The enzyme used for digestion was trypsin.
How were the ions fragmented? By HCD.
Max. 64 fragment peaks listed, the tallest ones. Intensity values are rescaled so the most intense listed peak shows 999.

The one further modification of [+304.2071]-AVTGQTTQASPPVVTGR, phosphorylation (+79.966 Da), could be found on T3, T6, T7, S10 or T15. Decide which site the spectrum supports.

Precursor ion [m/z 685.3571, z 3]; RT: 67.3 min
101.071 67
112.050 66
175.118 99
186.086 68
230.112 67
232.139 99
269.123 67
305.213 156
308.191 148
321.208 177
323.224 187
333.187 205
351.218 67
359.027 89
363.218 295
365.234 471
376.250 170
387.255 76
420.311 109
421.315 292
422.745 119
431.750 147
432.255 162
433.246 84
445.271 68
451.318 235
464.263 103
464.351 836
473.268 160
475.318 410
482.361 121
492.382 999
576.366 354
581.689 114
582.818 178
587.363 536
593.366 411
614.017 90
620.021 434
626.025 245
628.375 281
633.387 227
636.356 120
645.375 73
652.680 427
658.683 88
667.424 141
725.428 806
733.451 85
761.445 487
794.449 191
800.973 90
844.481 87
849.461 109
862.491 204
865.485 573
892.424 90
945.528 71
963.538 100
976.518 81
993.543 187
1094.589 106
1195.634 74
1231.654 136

S10 is the modified position, so the peptide reads [+304.2071]-AVTGQTTQAS[+79.9663]PPVVTGR. S10 fits y8 at 892.424 and b7 at 963.538; the alternative, T7, fails to. b6 at 862.491, y8 at 892.424 and b7 at 963.538 will fit S10 but will not fit T6. Placement on S10 fits y7++ at 363.218, y6 at 628.375 and y7 at 725.428; placement on T15 does not.

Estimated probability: 0.99
Fragment assignments: 101.071: Q immonium | 175.118: y1 | 186.086: internal GQ | 230.112: internal QT | 232.139: y2 | 305.213: cleaved tag | 333.187: y3 | 363.218: y7++ | 376.250: b1 | 432.255: y4 | 433.246: y9-H3PO4++ | 475.318: b2 | 576.366: b3 | 628.375: y6 | 633.387: b4 | 725.428: y7 | 733.451: a5 | 761.445: b5 | 794.449: y8-H3PO4 | 844.481: b6-H2O | 862.491: b6 | 865.485: y9-H3PO4 | 892.424: y8 | 945.528: b7-H2O | 963.538: b7 | 993.543: y10-H3PO4 | 1094.589: y11-H3PO4 | 1195.634: y12-H3PO4 | 1231.654: b10-H3PO4